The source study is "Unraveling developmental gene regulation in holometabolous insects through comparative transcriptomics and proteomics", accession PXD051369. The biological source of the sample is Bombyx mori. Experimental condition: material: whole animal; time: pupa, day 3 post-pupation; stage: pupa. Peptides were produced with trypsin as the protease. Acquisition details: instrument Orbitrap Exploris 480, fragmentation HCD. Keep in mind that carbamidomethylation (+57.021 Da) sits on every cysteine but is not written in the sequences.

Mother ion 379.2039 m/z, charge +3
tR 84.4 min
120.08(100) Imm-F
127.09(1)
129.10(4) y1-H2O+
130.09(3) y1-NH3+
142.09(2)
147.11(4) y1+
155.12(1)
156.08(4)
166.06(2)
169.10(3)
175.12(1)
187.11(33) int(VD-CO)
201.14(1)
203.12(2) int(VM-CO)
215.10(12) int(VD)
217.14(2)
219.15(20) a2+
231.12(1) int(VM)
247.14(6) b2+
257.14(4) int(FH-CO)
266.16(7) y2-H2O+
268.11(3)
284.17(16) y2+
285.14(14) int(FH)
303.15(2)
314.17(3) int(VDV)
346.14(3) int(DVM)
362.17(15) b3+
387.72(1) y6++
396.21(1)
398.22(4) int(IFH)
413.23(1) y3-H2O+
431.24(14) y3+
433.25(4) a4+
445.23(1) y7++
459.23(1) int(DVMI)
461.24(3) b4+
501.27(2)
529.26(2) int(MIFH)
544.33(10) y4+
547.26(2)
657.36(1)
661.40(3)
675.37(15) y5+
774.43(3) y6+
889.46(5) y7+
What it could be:
  FVDVMIFHK - 99%
PTMs: none; Matched intensity: 91%; Protein: Uncharacterized protein (A0A8R2AQY1); Location: 685-693; Species: Bombyx mori; Precursor neutral mass: 1134.590 Da; Residues whose order the peaks leave open: F1-V2